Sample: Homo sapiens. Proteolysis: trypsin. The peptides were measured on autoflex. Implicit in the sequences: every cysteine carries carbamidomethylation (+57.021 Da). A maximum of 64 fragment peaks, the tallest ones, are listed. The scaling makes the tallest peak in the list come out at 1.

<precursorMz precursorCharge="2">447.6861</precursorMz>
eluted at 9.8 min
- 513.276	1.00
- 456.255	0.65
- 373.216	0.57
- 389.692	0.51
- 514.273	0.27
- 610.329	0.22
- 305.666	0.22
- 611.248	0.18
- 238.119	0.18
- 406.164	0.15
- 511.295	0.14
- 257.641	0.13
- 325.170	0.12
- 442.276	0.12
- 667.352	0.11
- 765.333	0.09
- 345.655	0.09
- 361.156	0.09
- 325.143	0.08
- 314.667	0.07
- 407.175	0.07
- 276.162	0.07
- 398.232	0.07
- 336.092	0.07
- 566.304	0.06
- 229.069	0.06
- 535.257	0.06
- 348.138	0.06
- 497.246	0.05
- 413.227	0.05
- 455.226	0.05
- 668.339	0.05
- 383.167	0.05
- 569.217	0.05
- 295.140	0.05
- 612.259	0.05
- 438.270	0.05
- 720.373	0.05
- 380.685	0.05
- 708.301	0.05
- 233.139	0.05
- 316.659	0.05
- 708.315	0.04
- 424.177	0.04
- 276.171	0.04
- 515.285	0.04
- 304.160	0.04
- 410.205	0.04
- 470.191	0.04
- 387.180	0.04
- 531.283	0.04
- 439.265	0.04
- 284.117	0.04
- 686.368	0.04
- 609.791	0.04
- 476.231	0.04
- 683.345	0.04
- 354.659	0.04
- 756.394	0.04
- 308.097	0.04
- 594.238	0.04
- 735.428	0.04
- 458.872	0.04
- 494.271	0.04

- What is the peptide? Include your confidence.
    EGPGT(+79.97)PTR (almost certain)

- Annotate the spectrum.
  513.28 y5-H3PO4; 456.26 y4-H3PO4; 373.22 y3; 610.33 y6-H3PO4; 305.67 y6-H3PO4^2; 611.25 y5; 667.35 y7-H3PO4; 765.33 y7; 345.66 y6-H2O^2; 336.09 int. PGT(+79.97); 383.17 y7^2; 708.30 y6; 424.18 b5-H3PO4; 276.17 y2; 354.66 y6^2; 594.24 y5-NH3

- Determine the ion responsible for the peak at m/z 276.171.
  Peak at m/z 276.171, assigned y2: the last 2 residues (TR), charge 1+.

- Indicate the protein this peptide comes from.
  Zinc finger and BTB domain-containing protein 16 (ZBTB16, Q05516), residues 278 to 285.